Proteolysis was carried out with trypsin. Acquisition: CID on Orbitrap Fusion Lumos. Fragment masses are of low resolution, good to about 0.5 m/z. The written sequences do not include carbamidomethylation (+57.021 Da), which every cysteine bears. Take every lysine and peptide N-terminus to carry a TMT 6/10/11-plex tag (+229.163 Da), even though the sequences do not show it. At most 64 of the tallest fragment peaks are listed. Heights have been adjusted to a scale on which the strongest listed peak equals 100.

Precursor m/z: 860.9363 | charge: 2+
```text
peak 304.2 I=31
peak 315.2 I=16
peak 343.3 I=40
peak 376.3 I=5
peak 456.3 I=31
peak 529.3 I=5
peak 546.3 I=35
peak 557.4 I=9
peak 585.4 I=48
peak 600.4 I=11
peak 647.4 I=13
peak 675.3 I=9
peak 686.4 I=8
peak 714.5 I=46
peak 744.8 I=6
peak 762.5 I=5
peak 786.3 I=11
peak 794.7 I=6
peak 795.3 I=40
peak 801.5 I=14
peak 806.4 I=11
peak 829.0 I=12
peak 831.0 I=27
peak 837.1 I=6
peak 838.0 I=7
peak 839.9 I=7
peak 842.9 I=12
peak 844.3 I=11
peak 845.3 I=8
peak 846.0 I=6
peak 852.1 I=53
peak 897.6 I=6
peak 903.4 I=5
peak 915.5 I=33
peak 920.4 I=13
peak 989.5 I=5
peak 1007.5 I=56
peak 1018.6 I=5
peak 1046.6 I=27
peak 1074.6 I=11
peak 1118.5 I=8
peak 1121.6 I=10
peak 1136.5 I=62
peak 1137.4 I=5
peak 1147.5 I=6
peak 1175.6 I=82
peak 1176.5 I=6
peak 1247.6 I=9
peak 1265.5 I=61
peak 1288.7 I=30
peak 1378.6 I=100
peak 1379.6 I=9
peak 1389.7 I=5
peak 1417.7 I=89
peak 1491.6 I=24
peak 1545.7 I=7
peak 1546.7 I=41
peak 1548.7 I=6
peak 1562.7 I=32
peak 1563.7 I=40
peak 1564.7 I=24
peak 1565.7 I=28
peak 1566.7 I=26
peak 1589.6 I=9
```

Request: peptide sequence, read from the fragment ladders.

Converting the precursor at m/z 860.9363 (2+) to neutral mass gives 1719.858 Da.

y ions, from the C-terminus, starting at water plus a proton (19.018):
y2 304.2: +285.2 = possibly E + R, or V + W
y4 546.3: +242.1 = possibly E + L/I, or N + Q
y5 675.3: +129.0 = E
y6 806.4: +131.1 = M
y7 920.4: +114.0 = N
y8 1007.5: +87.1 = S
y9 1136.5: +129.0 = E
y10 1265.5: +129.0 = E
y11 1378.6: +113.1 = L/I
Spacing between the final y ion and MH+: 342.3 = L/I with the terminal +229.16

From the N-terminus, the b series, with one proton (1.007) as its origin:
b1 343.3: +342.3 = L/I with the terminal +229.16
b2 456.3: +113.0 = L/I
b3 585.4: +129.1 = E
b4 714.5: +129.1 = E
b5 801.5: +87.0 = S
b6 915.5: +114.0 = N
b7 1046.6: +131.1 = M
b8 1175.6: +129.0 = E
b9 1288.7: +113.1 = L/I
b10 1417.7: +129.0 = E
b11 1546.7: +129.0 = E
From: last b ion; to: whole peptide (MH+ - H2O); difference: 156.2 = R

Match = LLEESNMELEER, mass (calc.) = 1719.855 Da. The steps do not tell L from I, so the letters chosen there are not shown by the ladders.

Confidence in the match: very strong
Peaks accounted for:
m/z 304.2: y2+
m/z 315.2: a1+
m/z 343.3: b1+
m/z 456.3: b2+
m/z 529.3: y4-NH3+
m/z 546.3: y4+
m/z 557.4: a3+
m/z 585.4: b3+
m/z 675.3: y5+
m/z 686.4: a4+
m/z 714.5: b4+
m/z 801.5: b5+
m/z 806.4: y6+
m/z 852.1: p-H2O++
m/z 897.6: b6-H2O+
m/z 903.4: y7-NH3+
m/z 915.5: b6+
m/z 920.4: y7+
m/z 989.5: y8-H2O+
m/z 1007.5: y8+
m/z 1018.6: a7+
m/z 1046.6: b7+
m/z 1118.5: y9-H2O+
m/z 1136.5: y9+
m/z 1137.4: y9+ isotope
m/z 1147.5: a8+
m/z 1175.6: b8+
m/z 1176.5: b8+ isotope
m/z 1247.6: y10-H2O+
m/z 1265.5: y10+
m/z 1288.7: b9+
m/z 1378.6: y11+
m/z 1379.6: y11+ isotope
m/z 1389.7: a10+
m/z 1417.7: b10+
m/z 1546.7: b11+